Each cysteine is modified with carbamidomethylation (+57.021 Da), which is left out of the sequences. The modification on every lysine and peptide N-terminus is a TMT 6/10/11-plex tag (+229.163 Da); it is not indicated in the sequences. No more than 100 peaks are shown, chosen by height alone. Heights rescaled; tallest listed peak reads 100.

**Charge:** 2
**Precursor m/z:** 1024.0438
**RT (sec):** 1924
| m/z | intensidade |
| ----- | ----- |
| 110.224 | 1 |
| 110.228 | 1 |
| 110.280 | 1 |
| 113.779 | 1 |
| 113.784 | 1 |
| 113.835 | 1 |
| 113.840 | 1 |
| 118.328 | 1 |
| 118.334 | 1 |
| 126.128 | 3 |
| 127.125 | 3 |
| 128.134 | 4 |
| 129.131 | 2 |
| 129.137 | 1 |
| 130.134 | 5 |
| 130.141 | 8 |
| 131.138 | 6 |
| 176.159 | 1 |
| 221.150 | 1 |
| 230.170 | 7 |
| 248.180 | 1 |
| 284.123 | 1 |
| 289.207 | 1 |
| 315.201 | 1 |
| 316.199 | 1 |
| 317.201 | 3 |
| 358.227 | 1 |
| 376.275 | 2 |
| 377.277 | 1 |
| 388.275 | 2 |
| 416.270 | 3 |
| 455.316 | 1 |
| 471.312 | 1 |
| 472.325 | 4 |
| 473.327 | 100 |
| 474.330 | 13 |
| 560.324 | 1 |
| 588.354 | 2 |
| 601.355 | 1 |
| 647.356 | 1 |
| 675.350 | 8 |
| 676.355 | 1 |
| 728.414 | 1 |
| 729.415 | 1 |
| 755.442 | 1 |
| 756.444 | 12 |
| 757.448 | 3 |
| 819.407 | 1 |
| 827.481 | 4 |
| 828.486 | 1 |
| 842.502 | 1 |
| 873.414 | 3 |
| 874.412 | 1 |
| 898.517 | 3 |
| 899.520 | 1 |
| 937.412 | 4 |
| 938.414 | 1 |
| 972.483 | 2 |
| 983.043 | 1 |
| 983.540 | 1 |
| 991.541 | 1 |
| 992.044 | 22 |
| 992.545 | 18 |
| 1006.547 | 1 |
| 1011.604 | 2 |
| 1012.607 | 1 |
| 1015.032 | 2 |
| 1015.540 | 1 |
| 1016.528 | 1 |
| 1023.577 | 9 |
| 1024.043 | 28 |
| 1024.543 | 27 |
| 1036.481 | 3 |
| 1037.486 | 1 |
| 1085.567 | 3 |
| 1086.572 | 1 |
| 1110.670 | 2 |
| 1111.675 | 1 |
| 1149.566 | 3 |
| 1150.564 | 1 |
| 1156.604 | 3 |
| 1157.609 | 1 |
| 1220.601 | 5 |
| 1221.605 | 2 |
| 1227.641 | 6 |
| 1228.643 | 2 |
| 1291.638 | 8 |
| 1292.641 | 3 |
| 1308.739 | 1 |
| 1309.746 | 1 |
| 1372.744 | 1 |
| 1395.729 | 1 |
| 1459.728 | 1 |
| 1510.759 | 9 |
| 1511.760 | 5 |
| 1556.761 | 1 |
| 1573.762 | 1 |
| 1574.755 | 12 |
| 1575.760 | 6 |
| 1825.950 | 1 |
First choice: SVGSDM(+15.99)DVLAAPADPK
Reliability: near certain
Formula: C82[13C]8H149N19[15N]2O30S
Precursor mass error: +1.0 ppm
Cleavages seen: 12 of 15
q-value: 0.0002
Measured neutral mass: 2046.073 Da
Ions assigned:
* 126.128 = reporter
* 127.125 = reporter
* 128.134 = reporter
* 129.131 = reporter
* 129.137 = reporter
* 130.134 = reporter
* 130.141 = reporter
* 131.138 = reporter
* 230.170 = intact tag
* 284.123 = int(PAD)
* 289.207 = a1
* 317.201 = b1
* 376.275 = y1
* 377.277 = y1 isotope
* 388.275 = a2
* 416.270 = b2
* 455.316 = y2-H2O
* 473.327 = y2
* 474.330 = y2 isotope
* 560.324 = b4
* 588.354 = y3
* 647.356 = a5
* 675.350 = b5
* 676.355 = b5 isotope
* 756.444 = y5
* 757.448 = y5 isotope
* 827.481 = y6
* 828.486 = y6 isotope
* 873.414 = b7-CH4SO
* 874.412 = b7-CH4SO isotope
* 898.517 = y7
* 899.520 = y7 isotope
* 937.412 = b7
* 938.414 = b7 isotope
* 972.483 = b8-CH4SO
* 992.044 = precursor-CH4SO++
* 992.545 = precursor-CH4SO++ isotope
* 1011.604 = y8
* 1012.607 = y8 isotope
* 1015.032 = precursor-H2O++
* 1015.540 = precursor-H2O++ isotope
* 1024.043 = precursor++
* 1024.543 = precursor++ isotope
* 1036.481 = b8
* 1037.486 = b8 isotope
* 1085.567 = b9-CH4SO
* 1086.572 = b9-CH4SO isotope
* 1110.670 = y9
* 1111.675 = y9 isotope
* 1149.566 = b9
* 1150.564 = b9 isotope
* 1156.604 = b10-CH4SO
* 1157.609 = b10-CH4SO isotope
* 1220.601 = b10
* 1221.605 = b10 isotope
* 1227.641 = b11-CH4SO
* 1228.643 = b11-CH4SO isotope
* 1291.638 = b11
* 1292.641 = b11 isotope
* 1308.739 = y11-CH4SO
* 1309.746 = y11-CH4SO isotope
* 1372.744 = y11
* 1395.729 = b13-CH4SO
* 1459.728 = b13
* 1510.759 = b14-CH4SO
* 1511.760 = b14-CH4SO isotope
* 1574.755 = b14
* 1575.760 = b14 isotope

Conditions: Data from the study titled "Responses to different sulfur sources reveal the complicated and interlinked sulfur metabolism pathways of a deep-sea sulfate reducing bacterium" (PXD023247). Material from Oceanidesulfovibrio marinus was analysed. Proteolysis: trypsin. Recorded with HCD fragmentation (instrument: Q Exactive Plus).